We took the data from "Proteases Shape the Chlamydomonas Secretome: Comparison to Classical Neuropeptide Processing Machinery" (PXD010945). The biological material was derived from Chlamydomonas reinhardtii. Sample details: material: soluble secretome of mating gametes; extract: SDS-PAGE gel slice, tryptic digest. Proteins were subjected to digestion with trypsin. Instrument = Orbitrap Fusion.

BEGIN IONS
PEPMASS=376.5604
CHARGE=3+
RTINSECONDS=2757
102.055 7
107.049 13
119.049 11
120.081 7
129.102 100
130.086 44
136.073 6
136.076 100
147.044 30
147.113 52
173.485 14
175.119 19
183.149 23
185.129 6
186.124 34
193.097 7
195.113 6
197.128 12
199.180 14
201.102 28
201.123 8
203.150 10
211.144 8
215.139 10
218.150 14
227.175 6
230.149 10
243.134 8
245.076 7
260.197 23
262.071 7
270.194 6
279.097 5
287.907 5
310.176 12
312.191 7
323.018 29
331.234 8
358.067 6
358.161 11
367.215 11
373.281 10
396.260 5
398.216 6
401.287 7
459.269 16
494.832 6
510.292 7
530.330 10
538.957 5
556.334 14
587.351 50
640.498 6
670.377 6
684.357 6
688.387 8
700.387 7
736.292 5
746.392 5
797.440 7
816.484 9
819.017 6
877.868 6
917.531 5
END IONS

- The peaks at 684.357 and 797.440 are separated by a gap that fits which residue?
  Spacing 113.083 -> leucine or isoleucine (L/I), residue mass 113.084.

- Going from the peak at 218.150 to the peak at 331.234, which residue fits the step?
  The spacing comes out at 113.084. That corresponds to leucine or isoleucine (L/I), residue mass 113.084.

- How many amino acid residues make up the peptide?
  A total of 10 residues.

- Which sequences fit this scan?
  PLTKDELIAK
Confidence: confident, 99%

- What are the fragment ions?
  147.113  y1
218.150  y2
331.234  y3
688.387  y6
816.484  y7
917.531  y8
459.269  y8^2
211.144  b2
312.191  b3
684.357  b6
797.440  b7
129.102  y1-H2O
130.086  y1-NH3
201.123  y2-NH3
556.334  y5-NH3
670.377  y6-H2O
183.149  a2
358.161  internal-DEL
102.055  E immonium

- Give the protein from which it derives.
  YbaK/aminoacyl-tRNA synthetase-associated domain-containing protein (CHLRE_10g425950v5, A0A2K3D9I0), residues 2 to 11.

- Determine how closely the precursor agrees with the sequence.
  The m/z should be 376.5605 in theory, so the error is -0.4 ppm.

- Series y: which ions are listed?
  y1, y2, y3, y6, y7 and y8.

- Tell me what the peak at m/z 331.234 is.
  At m/z 331.234 the ion is y3, which denotes the last 3 residues (IAK), charge 1+.